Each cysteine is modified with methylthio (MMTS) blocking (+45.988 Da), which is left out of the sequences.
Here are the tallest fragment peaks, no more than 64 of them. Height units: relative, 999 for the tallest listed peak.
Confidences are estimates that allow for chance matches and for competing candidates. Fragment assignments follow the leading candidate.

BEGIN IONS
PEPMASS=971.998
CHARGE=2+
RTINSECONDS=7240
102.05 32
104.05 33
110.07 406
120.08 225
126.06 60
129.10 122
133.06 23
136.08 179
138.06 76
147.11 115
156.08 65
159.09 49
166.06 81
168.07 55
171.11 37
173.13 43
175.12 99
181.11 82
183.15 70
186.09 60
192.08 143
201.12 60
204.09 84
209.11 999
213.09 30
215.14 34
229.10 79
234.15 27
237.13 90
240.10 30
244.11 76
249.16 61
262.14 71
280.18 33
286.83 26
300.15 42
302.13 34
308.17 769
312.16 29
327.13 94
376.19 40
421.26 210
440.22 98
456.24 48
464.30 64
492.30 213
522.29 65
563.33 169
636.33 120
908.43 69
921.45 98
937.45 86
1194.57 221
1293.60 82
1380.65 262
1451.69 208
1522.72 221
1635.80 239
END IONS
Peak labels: 147.11 y1; 262.14 y2; 522.29 y4; 636.33 y5; 937.45 y8; 1194.57 y10; 1380.65 y12; 1451.69 y13; 1522.72 y14; 1635.80 y15; 209.11 b2; 308.17 b3; 421.26 b4; 492.30 b5; 563.33 b6; 129.10 y1-18; 181.11 a2; 280.18 a3; 464.30 a5; 237.13 internal-HV; 302.13 internal-ATE; 376.19 internal-FLD; 110.07 immonium H; 120.08 immonium F
Likeliest peptide: AHVLAASVEQATENFLDK
Certainty: 0.99
PTMs: none | Calculated monoisotopic mass: 1941.9796 Da | Intensity explained: 70% | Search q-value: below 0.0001 | Protein match: Catenin alpha-1 (CTNNA1, A0A8V0XTR4) | Position in protein: 58-75 | Protein's organism: Gallus gallus

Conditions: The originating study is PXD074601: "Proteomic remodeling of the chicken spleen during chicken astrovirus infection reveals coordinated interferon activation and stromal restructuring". The origin of the sample is Gallus gallus. The sample: strain: specific-pathogen-free White Leghorn; material: spleen; time: 4 days post-infection. Enzyme: trypsin. MS/MS acquired on Q Exactive.